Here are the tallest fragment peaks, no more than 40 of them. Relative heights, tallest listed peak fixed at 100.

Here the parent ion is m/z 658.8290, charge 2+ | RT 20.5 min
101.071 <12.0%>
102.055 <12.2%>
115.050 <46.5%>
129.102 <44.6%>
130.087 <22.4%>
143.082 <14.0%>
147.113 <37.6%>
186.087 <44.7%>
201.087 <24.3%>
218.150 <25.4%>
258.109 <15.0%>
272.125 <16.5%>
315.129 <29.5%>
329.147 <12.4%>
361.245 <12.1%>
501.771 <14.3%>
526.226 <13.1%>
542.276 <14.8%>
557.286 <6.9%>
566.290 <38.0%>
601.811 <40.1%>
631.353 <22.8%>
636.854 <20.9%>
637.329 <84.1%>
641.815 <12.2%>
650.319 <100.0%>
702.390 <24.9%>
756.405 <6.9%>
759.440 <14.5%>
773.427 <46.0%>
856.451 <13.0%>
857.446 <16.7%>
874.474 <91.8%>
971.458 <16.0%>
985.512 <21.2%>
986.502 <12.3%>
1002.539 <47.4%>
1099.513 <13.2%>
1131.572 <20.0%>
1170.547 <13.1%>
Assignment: [+43.0058]-AAEQTAAREQAK
Posterior probability: 90%
Modifications: carbamylation on the N-terminus
Elemental formula: C52H89N19O21
Calculated mass: 1315.6480 Da
Error: -3.5 ppm
Backbone bonds with an ion: 10 of 11
Protein: Exosome complex component 10 (EXOSC10, Q01780)
Interpreted peaks: 147.11 (y1 +K), 218.15 (y2 +A), 631.35 (y5 +REQ), 702.39 (y6 +A), 773.43 (y7 +A), 874.47 (y8 +T), 1002.54 (y9 +Q), 501.77 (y9++), 1131.57 (y10 +E), 566.29 (y10++), 601.81 (y11++ +A), 115.05 (b1 +[+43.0058]-A), 186.09 (b2 +A), 315.13 (b3 +E), 971.46 (b9), 1099.51 (b10 +Q), 1170.55 (b11 +A), 129.10 (y1-H2O), 130.09 (y1-NH3), 756.41 (y7-NH3), 857.45 (y8-NH3), 985.51 (y9-NH3), 557.29 (y10-H2O++), 526.23 (b5-H2O), 650.32 (precursor-NH3++), 143.08 (internal AA), 201.09 (internal AE), 258.11 (internal EQ), 329.15 (internal AEQ), 101.07 (imm Q), 102.06 (imm E)

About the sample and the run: Derived from Homo sapiens. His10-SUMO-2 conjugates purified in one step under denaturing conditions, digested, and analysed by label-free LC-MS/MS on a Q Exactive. Sample conditions: strain: U2OS; treatment: hydroxyurea; time: 2 h; extract: His10-SUMO-2 conjugate purification (denaturing). Digestion of the proteins employed trypsin. Fragmentation method: HCD.